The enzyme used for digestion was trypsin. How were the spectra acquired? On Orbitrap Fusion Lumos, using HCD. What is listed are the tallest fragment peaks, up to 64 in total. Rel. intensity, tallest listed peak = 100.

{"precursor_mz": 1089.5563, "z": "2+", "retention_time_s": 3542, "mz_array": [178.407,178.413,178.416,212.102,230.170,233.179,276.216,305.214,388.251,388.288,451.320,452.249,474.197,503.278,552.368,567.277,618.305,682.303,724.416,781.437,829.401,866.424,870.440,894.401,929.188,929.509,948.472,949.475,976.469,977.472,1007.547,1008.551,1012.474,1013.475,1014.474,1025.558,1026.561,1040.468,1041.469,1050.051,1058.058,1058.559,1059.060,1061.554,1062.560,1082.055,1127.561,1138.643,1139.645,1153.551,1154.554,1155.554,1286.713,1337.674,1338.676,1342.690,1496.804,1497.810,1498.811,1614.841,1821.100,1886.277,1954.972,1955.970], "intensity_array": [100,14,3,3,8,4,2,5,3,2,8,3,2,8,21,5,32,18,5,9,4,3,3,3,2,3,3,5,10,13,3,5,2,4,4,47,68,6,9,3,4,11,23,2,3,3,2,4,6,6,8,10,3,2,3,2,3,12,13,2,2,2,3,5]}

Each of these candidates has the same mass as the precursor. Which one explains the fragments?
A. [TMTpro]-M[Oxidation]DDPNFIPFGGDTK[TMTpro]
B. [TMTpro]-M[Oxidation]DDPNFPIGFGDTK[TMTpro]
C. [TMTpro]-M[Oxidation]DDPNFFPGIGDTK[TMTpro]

A
How many b and y ions match? 12 for A, 9 for B and 9 for C.

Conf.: near certain, 99%
Fragment assignments:
y1: 451.320
y2: 552.368
y4: 724.416
y5: 781.437
y7: 1025.558
y8: 1138.643
y11: 1496.804
b1: 452.249
b2: 567.277
b3: 682.303
b6: 1040.468
b7: 1153.551
y7-H2O: 1007.547
b2-CH4SO: 503.278
b3-CH4SO: 618.305
b5-CH4SO: 829.401
b6-CH4SO: 976.469
a6: 1012.474
int DPNF: 474.197
cleaved tag: 305.214
y8 13C: 1139.645
b7 13C: 1154.554
b7 13C2: 1155.554